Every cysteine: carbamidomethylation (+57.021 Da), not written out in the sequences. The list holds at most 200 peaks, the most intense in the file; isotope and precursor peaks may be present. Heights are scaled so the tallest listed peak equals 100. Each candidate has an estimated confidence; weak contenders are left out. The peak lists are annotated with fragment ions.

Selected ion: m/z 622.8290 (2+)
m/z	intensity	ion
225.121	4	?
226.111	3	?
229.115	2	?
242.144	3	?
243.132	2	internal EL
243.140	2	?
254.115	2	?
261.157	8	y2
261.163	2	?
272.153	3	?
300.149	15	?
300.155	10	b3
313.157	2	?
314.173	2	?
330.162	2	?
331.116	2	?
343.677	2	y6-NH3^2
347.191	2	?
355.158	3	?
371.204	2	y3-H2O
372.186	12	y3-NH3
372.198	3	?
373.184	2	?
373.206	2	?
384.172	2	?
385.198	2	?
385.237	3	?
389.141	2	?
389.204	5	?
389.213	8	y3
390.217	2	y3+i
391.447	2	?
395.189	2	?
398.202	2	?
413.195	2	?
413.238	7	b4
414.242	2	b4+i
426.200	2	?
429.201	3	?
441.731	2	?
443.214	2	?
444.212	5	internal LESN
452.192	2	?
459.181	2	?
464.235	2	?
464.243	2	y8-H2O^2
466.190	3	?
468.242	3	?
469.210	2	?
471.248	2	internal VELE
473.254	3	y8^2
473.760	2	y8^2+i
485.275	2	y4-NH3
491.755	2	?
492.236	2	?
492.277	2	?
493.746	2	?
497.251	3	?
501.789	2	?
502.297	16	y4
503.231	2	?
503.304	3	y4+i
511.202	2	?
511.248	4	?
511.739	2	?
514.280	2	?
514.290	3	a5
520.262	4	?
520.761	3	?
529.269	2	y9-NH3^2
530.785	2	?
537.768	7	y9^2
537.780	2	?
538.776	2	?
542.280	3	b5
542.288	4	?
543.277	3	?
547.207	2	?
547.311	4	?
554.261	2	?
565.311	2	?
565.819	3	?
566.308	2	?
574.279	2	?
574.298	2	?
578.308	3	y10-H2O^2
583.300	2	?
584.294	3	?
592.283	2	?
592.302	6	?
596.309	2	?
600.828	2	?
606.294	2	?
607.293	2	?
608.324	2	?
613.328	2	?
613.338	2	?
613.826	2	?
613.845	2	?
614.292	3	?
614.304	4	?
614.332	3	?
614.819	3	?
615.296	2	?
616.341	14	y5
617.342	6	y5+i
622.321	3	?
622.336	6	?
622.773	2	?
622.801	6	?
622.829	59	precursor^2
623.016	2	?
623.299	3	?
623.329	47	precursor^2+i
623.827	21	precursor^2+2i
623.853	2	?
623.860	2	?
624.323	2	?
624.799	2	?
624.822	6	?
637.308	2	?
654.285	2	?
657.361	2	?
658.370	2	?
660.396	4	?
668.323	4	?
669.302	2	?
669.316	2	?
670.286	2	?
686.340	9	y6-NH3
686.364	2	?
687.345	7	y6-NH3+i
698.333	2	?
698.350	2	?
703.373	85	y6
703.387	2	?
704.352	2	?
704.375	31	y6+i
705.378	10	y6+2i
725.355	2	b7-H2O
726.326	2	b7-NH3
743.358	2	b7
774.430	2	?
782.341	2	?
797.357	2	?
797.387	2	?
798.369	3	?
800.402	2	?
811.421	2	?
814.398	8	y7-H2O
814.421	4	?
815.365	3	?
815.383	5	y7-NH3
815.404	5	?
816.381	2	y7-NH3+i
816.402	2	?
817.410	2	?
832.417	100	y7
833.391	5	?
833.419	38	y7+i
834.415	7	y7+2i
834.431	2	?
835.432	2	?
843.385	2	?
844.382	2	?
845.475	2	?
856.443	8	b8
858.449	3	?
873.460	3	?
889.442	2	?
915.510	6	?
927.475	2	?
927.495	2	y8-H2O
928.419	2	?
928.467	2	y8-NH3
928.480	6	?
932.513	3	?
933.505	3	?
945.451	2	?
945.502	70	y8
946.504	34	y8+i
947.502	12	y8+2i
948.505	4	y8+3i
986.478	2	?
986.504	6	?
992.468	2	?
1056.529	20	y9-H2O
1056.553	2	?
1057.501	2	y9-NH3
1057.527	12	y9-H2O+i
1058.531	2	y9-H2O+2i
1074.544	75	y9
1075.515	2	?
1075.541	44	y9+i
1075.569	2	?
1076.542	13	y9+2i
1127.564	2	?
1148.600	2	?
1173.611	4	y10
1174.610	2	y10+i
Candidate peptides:
- AVELESNLQNK (99%)
Modifications: none | Molecular formula: C52H89N15O20 | Monoisotopic mass: 1243.6408 Da | Explained intensity: 70% | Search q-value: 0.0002 | Taxon: Candidatus Lokiarchaeum | Residues whose order the peaks leave open: N10-K11

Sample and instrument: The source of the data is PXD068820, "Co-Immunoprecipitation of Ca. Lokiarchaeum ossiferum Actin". Source organism: Candidatus Lokiarchaeum ossiferum. The digestion used trypsin. Which instrument? timsTOF HT.